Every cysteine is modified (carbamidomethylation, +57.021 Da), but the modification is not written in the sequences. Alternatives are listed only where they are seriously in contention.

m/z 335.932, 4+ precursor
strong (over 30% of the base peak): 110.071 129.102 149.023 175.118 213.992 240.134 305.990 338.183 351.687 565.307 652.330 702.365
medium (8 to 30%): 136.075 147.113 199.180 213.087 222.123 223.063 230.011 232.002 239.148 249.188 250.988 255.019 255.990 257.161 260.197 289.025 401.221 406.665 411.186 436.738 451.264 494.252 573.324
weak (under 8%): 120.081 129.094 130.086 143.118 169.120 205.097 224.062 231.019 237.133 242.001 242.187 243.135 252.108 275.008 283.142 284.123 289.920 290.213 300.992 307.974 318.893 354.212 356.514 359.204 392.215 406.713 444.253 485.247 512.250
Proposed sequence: KQPDAVHNIYR - very strong
Calculated mass: 1339.6997 Da
Intensity explained: 46%
Protein: Oxysterol-binding protein-related protein 1 (OSBPL1A, Q9BXW6)
Fragment ions:
175.118	y1
338.183	y2
451.264	y3
565.307	y4
702.365	y5
351.687	y5 2+
401.221	y6 2+
436.738	y7 2+
494.252	y8 2+
257.161	b2
354.212	b3
485.247	y8-H2O 2+
239.148	b2-H2O
240.134	b2-NH3
120.081	b2-H2O 2+
213.087	PD internal
237.133	VH internal
252.108	HN internal
284.123	PDA internal
110.071	immonium H
136.075	immonium Y

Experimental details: Sample origin: Homo sapiens. Digested with trypsin. MS/MS fragmentation: HCD.